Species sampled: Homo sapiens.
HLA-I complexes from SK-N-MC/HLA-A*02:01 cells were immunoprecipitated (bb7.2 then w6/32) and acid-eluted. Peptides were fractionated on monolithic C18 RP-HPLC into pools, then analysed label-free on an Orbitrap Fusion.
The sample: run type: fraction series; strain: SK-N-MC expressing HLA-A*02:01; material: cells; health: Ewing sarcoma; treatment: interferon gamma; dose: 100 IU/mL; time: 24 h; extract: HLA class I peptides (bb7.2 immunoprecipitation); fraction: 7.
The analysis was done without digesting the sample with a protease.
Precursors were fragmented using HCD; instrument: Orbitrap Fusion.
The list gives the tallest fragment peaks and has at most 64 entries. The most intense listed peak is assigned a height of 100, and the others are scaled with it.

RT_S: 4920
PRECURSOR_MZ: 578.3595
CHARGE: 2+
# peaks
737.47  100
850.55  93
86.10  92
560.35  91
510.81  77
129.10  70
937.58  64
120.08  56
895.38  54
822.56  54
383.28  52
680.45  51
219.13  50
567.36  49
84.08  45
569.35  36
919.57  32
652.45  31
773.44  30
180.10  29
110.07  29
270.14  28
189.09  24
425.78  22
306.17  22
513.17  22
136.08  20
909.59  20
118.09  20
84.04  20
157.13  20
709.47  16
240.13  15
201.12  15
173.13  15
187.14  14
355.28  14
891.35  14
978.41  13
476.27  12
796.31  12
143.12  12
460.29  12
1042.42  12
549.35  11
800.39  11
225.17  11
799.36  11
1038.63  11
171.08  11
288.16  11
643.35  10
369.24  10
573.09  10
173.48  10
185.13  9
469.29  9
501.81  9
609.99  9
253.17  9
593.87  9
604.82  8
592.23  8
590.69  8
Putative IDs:
1. RLLPSIGLSTV	99%
Modifications: none
Share of listed intensity explained: 60%
Cleavages seen: 7 of 10
Neutral mass: 1154.704 Da
Peaks accounted for: y1 118.09 | y2 219.13 | y3 306.17 | y5 476.27 | y8 773.44 | b3 383.28 | b5 567.36 | b6 680.45 | b7 737.47 | b7 2+ 369.24 | b8 850.55 | b8 2+ 425.78 | b9 937.58 | b9 2+ 469.29 | b10 1038.63 | y2-H2O 201.12 | y3-H2O 288.16 | b2-NH3 253.17 | b5-H2O 549.35 | b9-H2O 919.57 | b9-H2O 2+ 460.29 | b10-H2O 2+ 510.81 | a3 355.28 | a6 652.45 | a7 709.47 | a8 822.56 | a9 909.59 | parent-H2O 2+ 569.35 | int. ST-H2O 171.08 | int. ST 189.09 | Imm-L/I 86.10